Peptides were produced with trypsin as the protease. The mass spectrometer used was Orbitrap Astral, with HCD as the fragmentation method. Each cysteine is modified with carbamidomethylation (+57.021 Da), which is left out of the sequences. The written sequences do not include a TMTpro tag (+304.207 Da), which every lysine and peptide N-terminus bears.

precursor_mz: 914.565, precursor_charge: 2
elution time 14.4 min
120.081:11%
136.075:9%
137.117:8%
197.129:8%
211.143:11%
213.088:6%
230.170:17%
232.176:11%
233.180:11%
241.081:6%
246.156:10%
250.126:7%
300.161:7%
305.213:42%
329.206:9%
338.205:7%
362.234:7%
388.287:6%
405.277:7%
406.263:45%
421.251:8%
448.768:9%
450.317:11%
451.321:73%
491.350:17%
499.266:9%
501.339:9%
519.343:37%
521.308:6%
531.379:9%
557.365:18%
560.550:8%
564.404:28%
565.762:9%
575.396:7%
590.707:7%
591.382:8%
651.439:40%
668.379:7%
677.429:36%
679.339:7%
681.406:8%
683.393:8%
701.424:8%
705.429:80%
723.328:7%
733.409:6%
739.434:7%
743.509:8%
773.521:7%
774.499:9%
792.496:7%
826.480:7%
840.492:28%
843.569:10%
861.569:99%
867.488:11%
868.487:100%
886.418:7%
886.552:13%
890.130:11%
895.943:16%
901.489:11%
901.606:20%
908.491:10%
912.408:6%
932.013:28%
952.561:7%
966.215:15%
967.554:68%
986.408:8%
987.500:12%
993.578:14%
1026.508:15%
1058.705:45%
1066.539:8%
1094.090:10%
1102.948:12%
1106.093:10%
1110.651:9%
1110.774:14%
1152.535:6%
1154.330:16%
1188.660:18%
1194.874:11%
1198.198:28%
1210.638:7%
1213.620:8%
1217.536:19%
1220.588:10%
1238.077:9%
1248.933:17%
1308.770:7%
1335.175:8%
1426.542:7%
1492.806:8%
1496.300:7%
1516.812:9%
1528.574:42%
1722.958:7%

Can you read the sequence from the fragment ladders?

The precursor m/z of 914.565 at charge 2+ translates to a neutral mass of 1827.115 Da.

With water plus a proton (19.018) as the starting point, the y ladder from the C-terminus reads:
y1 451.321: +432.303 = K(+304.21)
y2 564.404: +113.083 = L/I
y3 651.439: +87.035 = S
y5 861.569: +210.130 = tentatively L/I + P, order unknown
MH+ exceeds the last y ion by 966.55, corresponding to an unread stretch

b ladder from the N-terminus, baseline proton = 1.007:
b1 406.263: +405.256 = T with the terminal +304.21
b2 519.343: +113.080 = L/I
b3 705.429: +186.086 = W
b4 868.487: +163.058 = Y
b5 967.554: +99.067 = V

Combined: TLWYV[210.130]SLK. These steps give only the mass of each gap. Leu and Ile weigh the same, so both are written L.

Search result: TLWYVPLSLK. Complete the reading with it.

The gap of 210.130 is PL, calculated 210.137.
Peptide mass: 1827.116 Da (calculated).

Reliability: very high
Explained peaks: 136.08 Imm-Y, 305.21 intact tag, 406.26 b1, 451.32 y1, 491.35 a2, 501.34 b2-H2O, 519.34 b2, 564.40 y2, 651.44 y3, 677.43 a3, 705.43 b3, 840.49 a4, 843.57 y5-H2O, 861.57 y5, 868.49 b4, 967.55 b5